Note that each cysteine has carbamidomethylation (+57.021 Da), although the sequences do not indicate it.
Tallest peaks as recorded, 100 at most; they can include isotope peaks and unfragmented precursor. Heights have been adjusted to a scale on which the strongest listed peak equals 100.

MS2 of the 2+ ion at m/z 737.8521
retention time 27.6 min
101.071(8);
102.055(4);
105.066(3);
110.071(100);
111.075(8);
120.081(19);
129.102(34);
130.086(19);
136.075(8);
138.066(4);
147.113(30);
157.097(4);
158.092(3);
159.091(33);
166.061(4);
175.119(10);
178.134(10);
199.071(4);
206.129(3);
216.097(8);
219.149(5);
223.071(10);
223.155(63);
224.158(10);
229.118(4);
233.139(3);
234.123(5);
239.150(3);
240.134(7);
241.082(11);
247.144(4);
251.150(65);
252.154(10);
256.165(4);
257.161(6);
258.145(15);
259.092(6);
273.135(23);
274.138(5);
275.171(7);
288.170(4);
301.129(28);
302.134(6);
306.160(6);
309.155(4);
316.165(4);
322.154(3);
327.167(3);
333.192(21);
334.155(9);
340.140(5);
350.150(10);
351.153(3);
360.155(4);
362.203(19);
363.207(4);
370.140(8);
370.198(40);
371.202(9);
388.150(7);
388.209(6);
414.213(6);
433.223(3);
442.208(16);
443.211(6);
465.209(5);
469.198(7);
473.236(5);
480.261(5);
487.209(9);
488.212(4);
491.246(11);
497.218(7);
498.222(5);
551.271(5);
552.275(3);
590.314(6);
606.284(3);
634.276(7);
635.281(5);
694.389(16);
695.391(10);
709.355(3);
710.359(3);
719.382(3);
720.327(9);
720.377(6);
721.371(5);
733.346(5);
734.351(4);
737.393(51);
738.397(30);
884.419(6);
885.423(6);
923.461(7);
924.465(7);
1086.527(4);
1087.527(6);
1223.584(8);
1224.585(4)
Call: HLHYWFVESQK at M+1 - fairly confident
Mods: none | Elemental formula: C71H96N18O17 | Calculated mass: 1472.7201 Da | Cleavages seen: 8 of 10 | Protein: Lysosomal protective protein (CTSA, P10619) | Location: 61-71 | Residues the ladder does not order: H1-L2, W5-F6
Identified fragments: 101.071 -> imm Q | 102.055 -> imm E | 110.071 -> imm H | 111.075 -> imm H M+1 | 120.081 -> imm F | 129.102 -> y1-H2O | 130.086 -> y1-NH3 | 136.075 -> imm Y | 147.113 -> y1 | 159.091 -> imm W | 216.097 -> int(SQ) | 219.149 -> int(FV-CO) | 223.155 -> a2 | 224.158 -> a2 M+1 | 229.118 -> int(VE) | 233.139 -> b2-H2O | 247.144 -> int(FV) | 251.150 -> b2 | 252.154 -> b2 M+1 | 257.161 -> y2-H2O | 258.145 -> y2-NH3 | 273.135 -> int(HY-CO) | 274.138 -> int(HY-CO) M+1 | 275.171 -> y2 | 301.129 -> int(HY) | 302.134 -> int(HY) M+1 | 306.160 -> int(WF-CO) | 322.154 -> int(YW-CO) | 334.155 -> int(WF) | 350.150 -> int(YW) | 351.153 -> int(YW) M+1 | 362.203 -> y3 | 363.207 -> y3 M+1 | 370.198 -> b3-H2O | 371.202 -> b3-H2O M+1 | 388.209 -> b3 | 414.213 -> int(LHY) | 433.223 -> int(WFV) | 473.236 -> y4-H2O | 487.209 -> int(HYW) | 488.212 -> int(HYW) M+1 | 491.246 -> y4 | 497.218 -> int(YWF) | 551.271 -> b4 | 552.275 -> b4 M+1 | 590.314 -> y5 | 634.276 -> int(HYWF) | 635.281 -> int(HYWF) M+1 | 884.419 -> b6 | 885.423 -> b6 M+1 | 923.461 -> y7 | 924.465 -> y7 M+1 | 1086.527 -> y8 | 1087.527 -> y8 M+1 | 1223.584 -> y9 | 1224.585 -> y9 M+1

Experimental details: The sample derives from Homo sapiens. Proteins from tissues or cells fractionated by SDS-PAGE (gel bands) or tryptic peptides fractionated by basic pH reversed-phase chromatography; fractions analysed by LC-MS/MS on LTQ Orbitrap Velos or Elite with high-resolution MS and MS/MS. Sample conditions: clinical group: histologically normal; time: adult; material: platelets; extract: basic reversed-phase peptide fractionation; method: basic reversed-phase fractionation, LTQ Orbitrap Velos; fraction: 14. The proteins underwent trypsin digestion. The experiment used HCD for fragmentation.